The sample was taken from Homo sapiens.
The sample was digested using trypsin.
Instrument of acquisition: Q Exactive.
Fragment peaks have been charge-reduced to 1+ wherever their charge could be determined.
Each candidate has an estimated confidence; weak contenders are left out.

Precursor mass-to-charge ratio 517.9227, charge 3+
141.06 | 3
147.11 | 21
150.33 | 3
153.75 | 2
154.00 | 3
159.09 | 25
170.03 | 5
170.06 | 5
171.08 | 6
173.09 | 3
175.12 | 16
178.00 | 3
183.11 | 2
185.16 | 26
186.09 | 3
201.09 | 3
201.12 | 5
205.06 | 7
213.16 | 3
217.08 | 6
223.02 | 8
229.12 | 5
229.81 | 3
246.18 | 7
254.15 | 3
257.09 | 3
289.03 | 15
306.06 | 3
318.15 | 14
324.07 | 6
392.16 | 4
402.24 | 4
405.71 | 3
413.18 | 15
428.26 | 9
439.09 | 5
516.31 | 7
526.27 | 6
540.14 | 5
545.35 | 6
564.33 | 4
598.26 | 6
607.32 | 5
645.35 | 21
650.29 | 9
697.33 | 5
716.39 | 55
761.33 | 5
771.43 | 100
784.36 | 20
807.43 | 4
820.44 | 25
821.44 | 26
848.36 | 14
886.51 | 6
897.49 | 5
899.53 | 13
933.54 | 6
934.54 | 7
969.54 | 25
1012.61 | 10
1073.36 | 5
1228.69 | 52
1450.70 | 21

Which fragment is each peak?
- 147.11: y1 +K
- 246.18: y2 +V
- 545.35: y4 +WL
- 771.43: y6 +PE
- 899.53: y7 +K
- 1012.61: y8 +I
- 564.33: y9²⁺ +D
- 1228.69: y10 +T
- 1450.70: y11 +C(cys)
- 324.07: b2 +TC(cys)
- 540.14: b4 +TD
- 306.06: b2-H2O
- 413.18: internal PEW
- 439.09: internal C(cys)TD
- 526.27: internal PEWL
- 159.09: imm W

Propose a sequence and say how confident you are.
TC(cys)TDIKPEWLVK
Posterior probability: 0.90

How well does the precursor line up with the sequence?
With a calculated m/z of 517.9230, the error comes to -0.7 ppm.

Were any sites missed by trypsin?
There are none.

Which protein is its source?
ATP-dependent RNA helicase DHX15 (DHX15, O43143), residues 749 to 760.